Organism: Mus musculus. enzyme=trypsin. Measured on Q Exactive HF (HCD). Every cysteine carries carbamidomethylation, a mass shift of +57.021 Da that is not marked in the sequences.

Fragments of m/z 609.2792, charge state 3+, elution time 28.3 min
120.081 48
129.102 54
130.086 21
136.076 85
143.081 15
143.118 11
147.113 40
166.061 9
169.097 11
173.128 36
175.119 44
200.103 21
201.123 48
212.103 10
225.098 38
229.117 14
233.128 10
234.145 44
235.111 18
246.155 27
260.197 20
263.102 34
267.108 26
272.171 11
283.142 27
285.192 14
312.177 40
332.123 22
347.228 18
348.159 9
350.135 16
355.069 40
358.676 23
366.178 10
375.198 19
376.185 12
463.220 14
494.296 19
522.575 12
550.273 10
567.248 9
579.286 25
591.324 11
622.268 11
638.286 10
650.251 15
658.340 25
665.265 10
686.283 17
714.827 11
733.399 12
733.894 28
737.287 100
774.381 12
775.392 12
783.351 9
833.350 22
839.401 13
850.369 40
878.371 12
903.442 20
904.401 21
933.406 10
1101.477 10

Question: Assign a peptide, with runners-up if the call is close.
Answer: YPHEVVNHLSCDEAR (almost certain, 99%)

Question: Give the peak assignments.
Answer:
m/z 136.076: imm(Y)
m/z 175.119: y1
m/z 233.128: a2
m/z 246.155: y2
m/z 366.178: int. HEV
m/z 375.198: y3
m/z 522.575: y13+++
m/z 650.251: y5
m/z 714.827: y12++
m/z 737.287: y6
m/z 783.351: y13++
m/z 833.350: y7-NH3
m/z 839.401: b7
m/z 850.369: y7
m/z 1101.477: y9